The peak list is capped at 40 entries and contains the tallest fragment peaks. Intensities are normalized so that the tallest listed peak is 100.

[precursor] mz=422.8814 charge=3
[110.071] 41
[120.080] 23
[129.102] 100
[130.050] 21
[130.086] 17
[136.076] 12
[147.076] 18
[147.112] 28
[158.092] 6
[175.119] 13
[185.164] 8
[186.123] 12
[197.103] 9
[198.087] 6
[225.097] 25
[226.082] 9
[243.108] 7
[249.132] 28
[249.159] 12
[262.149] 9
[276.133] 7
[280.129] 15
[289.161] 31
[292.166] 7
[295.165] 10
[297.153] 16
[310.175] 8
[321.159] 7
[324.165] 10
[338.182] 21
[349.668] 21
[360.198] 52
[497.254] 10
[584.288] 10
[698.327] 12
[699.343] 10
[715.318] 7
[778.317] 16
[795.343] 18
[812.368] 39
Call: QNVLNGGSHAGGR
Assignment confidence: near certain, 99%
Mods: none
Elemental formula: C50H83N21O18
Theoretical neutral mass: 1265.6225 Da
Mass error: -0.1 ppm
Intensity explained: 46%
Backbone bonds with an ion: 9 of 12
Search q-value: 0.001
Order not shown by the fragments: Q1-N2, V3-L4
Marked peaks:
- 175.119: y1 +R
- 289.161: y3 +GG
- 360.198: y4 +A
- 497.254: y5 +H
- 249.132: y5²⁺
- 584.288: y6 +S
- 321.159: y7²⁺ +G
- 698.327: y8 +G
- 349.668: y8²⁺
- 812.368: y9 +N
- 243.108: b2 +QN
- 158.092: y1-NH3
- 795.343: y9-NH3
- 225.097: b2-H2O
- 226.082: b2-NH3
- 324.165: b3-H2O
- 110.071: imm H

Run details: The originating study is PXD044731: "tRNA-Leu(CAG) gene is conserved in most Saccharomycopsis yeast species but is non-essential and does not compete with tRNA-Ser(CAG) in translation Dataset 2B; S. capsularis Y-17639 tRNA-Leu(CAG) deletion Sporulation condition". Species sampled: Saccharomycopsis capsularis. Sample conditions: strain: NRRL Y-17639; genotype: tRNA-Leu(CAG) deletion; material: cells; treatment: sporulation condition; medium: YM agar; time: 24 days at 25 °C. Enzymatic digestion was performed using trypsin. MS instrument: Q Exactive. Peaks come from MaxQuant's processed lists, in which most multiply charged fragments are given as 1+.